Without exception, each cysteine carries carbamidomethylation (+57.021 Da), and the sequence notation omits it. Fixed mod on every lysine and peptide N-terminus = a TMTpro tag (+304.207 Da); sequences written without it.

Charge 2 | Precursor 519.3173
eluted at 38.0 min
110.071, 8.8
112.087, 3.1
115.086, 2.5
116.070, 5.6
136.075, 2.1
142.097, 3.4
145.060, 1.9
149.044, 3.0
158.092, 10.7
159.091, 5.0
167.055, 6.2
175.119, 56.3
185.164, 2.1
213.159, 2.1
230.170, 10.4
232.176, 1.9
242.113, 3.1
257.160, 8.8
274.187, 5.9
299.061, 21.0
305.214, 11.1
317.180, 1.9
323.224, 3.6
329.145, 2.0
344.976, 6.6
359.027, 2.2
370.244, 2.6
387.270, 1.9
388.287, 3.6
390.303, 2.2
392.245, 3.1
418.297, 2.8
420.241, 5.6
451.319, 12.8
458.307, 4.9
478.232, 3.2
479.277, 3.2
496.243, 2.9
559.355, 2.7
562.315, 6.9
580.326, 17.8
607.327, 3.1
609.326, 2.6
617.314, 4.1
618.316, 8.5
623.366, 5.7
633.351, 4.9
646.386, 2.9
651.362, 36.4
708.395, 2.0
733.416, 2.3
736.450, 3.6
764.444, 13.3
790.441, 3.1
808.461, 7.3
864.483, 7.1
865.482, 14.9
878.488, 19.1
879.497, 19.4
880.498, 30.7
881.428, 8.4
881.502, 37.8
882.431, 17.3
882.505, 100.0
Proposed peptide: SSTALVR, probability 0.75
Assigned peaks: 175.119 is y1; 651.362 is b4; 580.326 is b3; 764.444 is b5; 305.214 is intact tag; 158.092 is y1-NH3; 257.160 is y2-NH3; 562.315 is b3-H2O; 274.187 is y2; 623.366 is a4; 458.307 is y4; 633.351 is b4-H2O; 736.450 is a5; 479.277 is b2; 392.245 is b1; 112.087 is imm R-NH3; 646.386 is y6; 559.355 is y5; 370.244 is y3-NH3; 387.270 is y3

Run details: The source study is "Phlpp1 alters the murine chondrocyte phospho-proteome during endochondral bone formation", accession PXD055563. Sample from Mus musculus. Sample details: material: chondrocytes; extract: total protein (unenriched); fraction: 12. Digest: trypsin. Instrument used: Orbitrap Fusion Lumos.